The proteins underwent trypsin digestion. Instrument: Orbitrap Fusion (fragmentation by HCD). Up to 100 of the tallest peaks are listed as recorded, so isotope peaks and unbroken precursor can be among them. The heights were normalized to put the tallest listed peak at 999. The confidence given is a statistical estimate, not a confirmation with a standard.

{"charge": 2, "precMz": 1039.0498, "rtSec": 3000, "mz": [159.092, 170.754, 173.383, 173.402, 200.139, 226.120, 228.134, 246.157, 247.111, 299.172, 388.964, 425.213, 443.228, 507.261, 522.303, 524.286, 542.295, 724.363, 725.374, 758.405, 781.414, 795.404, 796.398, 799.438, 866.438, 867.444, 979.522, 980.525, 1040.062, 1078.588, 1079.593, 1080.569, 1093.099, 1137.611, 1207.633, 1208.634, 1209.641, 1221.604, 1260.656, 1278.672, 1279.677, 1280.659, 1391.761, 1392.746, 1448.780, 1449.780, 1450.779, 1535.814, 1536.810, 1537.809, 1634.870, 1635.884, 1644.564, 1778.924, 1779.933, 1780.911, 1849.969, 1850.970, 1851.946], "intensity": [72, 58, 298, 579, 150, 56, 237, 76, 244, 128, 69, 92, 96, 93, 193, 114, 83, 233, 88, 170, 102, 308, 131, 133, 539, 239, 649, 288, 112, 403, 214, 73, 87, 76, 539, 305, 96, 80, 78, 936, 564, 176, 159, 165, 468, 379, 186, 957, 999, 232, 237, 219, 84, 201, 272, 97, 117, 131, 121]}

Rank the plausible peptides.
- NLAGSVSGLAEVLAASDLYAR | confident, 99%

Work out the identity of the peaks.
246.157: y2 +AR
522.303: y4 +LY
724.363: y6 +SD
795.404: y7 +A
866.438: y8 +A
979.522: y9 +L
1078.588: y10 +V
1207.633: y11 +E
1278.672: y12 +A
1391.761: y13 +L
1448.780: y14 +G
1535.814: y15 +S
1634.870: y16 +V
1778.924: y18 +GS
1849.969: y19 +A
228.134: b2 +NL
299.172: b3 +A
443.228: b5 +GS
542.295: b6 +V
799.438: b9 +SGL
1260.656: y12-H2O
425.213: b5-H2O
524.286: b6-H2O
781.414: b9-H2O
1080.569: b12-H2O
200.139: a2
867.444: y8 iso1
980.525: y9 iso1
1079.593: y10 iso1
1208.634: y11 iso1
1209.641: y11 iso2
1279.677: y12 iso1
1449.780: y14 iso1
1450.779: y14 iso2
1536.810: y15 iso1
1537.809: y15 iso2
1635.884: y16 iso1
1779.933: y18 iso1
1850.970: y19 iso1

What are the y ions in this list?
y2, y4, y6, y7, y8, y9, y10, y11, y12, y13, y14, y15, y16, y18 and y19.